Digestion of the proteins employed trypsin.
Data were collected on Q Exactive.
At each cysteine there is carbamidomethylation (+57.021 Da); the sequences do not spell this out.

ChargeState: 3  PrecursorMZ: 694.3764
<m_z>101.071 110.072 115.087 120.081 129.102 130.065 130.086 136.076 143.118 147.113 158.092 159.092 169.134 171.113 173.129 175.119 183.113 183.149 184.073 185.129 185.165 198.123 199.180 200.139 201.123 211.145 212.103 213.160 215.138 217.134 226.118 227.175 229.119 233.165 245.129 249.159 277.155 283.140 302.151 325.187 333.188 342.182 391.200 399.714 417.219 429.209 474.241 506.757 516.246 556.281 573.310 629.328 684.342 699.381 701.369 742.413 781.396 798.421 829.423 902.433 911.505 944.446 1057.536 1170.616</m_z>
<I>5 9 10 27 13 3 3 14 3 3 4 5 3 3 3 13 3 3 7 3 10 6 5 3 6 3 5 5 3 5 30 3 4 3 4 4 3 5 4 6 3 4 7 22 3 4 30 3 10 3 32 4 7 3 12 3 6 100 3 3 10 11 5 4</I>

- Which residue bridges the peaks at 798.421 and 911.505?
  The residue matching the gap of 113.084 is leucine or isoleucine (L/I), residue mass 113.084.

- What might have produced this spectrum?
  DKNAPFGVDLLLPQVGGNAR, very high, 99%

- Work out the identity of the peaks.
  101.07 -> Q immonium; 120.08 -> F immonium; 158.09 -> y1-NH3+; 175.12 -> y1+; 183.15 -> LP-CO internal; 199.18 -> LL-CO internal; 201.12 -> DL-CO internal; 211.15 -> LP internal; 217.13 -> PF-CO internal; 226.12 -> b2-H2O+; 227.18 -> LL internal; 229.12 -> DL internal; 245.13 -> PF internal; 283.14 -> NAP internal; 302.15 -> PFG internal; 325.19 -> PQV internal; 391.20 -> y8-NH3++; 399.71 -> y8++; 417.22 -> y4+; 429.21 -> b4+; 474.24 -> y5+; 516.25 -> PFGVD internal; 556.28 -> y6-NH3+; 573.31 -> y6+; 629.33 -> PFGVDL internal; 684.34 -> y7-NH3+; 701.37 -> y7+; 781.40 -> y8-NH3+; 798.42 -> y8+; 829.42 -> b8+; 911.51 -> y9+; 944.45 -> b9+; 1057.54 -> b10+; 1170.62 -> b11+

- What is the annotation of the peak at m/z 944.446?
  You are looking at b9+ at m/z 944.446, which corresponds to the first 9 residues (DKNAPFGVD), charge 1+.

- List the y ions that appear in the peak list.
  y1, y4, y5, y6, y7, y8 and y9.

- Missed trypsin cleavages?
  Count: 1. Location: after K2.